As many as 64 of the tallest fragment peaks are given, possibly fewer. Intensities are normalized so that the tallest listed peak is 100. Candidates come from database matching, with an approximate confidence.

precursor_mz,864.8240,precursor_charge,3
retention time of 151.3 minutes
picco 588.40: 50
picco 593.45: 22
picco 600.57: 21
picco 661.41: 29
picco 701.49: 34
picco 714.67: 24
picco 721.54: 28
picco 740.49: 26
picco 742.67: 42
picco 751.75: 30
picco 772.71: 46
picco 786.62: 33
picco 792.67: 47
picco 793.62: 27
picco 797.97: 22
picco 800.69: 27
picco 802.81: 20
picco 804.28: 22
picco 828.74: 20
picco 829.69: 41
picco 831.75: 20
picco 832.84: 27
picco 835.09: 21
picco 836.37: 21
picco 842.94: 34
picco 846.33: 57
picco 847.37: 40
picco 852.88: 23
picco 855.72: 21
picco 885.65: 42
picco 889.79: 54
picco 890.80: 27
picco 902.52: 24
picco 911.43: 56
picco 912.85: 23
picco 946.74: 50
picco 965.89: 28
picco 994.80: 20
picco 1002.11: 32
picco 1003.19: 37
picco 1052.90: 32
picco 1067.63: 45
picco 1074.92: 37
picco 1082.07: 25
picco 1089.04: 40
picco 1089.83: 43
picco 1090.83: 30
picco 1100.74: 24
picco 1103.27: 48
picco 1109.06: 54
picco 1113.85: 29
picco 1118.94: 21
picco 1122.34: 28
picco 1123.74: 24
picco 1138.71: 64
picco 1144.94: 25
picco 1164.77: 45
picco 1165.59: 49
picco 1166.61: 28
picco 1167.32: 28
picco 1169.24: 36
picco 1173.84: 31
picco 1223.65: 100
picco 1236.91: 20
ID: [Carbamidomethyl]-KVVQDQIALAINEEVLALEAAGIK (tentative, 45%); K[Carbamidomethyl]VVQDQIALAINEEVLALEAAGIK (doubtful, 10%); anything else (tentative, 45%)
The doubt is over which residue is modified.
Neutral mass: 2591.450 Da
Fragment assignments (first sequence):
picco 588.40: 50 <y6>
picco 593.45: 22 <?>
picco 600.57: 21 <?>
picco 661.41: 29 <?>
picco 701.49: 34 <y7>
picco 714.67: 24 <?>
picco 721.54: 28 <?>
picco 740.49: 26 <b13²⁺>
picco 742.67: 42 <?>
picco 751.75: 30 <?>
picco 772.71: 46 <y8>
picco 786.62: 33 <?>
picco 792.67: 47 <?>
picco 793.62: 27 <?>
picco 797.97: 22 <?>
picco 800.69: 27 <?>
picco 802.81: 20 <?>
picco 804.28: 22 <?>
picco 828.74: 20 <?>
picco 829.69: 41 <?>
picco 831.75: 20 <?>
picco 832.84: 27 <?>
picco 835.09: 21 <?>
picco 836.37: 21 <?>
picco 842.94: 34 <?>
picco 846.33: 57 <?>
picco 847.37: 40 <?>
picco 852.88: 23 <?>
picco 855.72: 21 <?>
picco 885.65: 42 <y9>
picco 889.79: 54 <?>
picco 890.80: 27 <?>
picco 902.52: 24 <?>
picco 911.43: 56 <b16²⁺>
picco 912.85: 23 <?>
picco 946.74: 50 <b17²⁺>
picco 965.89: 28 <?>
picco 994.80: 20 <?>
picco 1002.11: 32 <?>
picco 1003.19: 37 <b18²⁺>
picco 1052.90: 32 <?>
picco 1067.63: 45 <b19²⁺>
picco 1074.92: 37 <?>
picco 1082.07: 25 <?>
picco 1089.04: 40 <?>
picco 1089.83: 43 <?>
picco 1090.83: 30 <?>
picco 1100.74: 24 <?>
picco 1103.27: 48 <b20²⁺>
picco 1109.06: 54 <?>
picco 1113.85: 29 <y11>
picco 1118.94: 21 <?>
picco 1122.34: 28 <?>
picco 1123.74: 24 <b10>
picco 1138.71: 64 <b21²⁺>
picco 1144.94: 25 <?>
picco 1164.77: 45 <?>
picco 1165.59: 49 <?>
picco 1166.61: 28 <?>
picco 1167.32: 28 <b22²⁺>
picco 1169.24: 36 <?>
picco 1173.84: 31 <?>
picco 1223.65: 100 <b23²⁺>
picco 1236.91: 20 <b11>

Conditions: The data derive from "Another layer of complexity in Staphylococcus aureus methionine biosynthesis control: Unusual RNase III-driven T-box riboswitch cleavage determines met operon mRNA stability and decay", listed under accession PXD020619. The sample comes from Staphylococcus aureus subsp. aureus str. Newman. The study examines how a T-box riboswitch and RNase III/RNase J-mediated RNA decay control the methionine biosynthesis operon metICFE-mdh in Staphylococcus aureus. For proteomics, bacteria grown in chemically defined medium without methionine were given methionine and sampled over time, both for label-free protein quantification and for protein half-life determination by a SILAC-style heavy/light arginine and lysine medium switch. Conditions of this sample: strain: Newman; material: cells; medium: chemically defined medium without methionine; treatment: methionine addition after methionine deprivation; dose: 10 mM methionine; time: 60 min after methionine addition; method: Orbitrap Elite, label-free. Proteolysis was carried out with trypsin. Fragmentation was carried out by CID. MS2 resolution: low (0.5 m/z tolerance).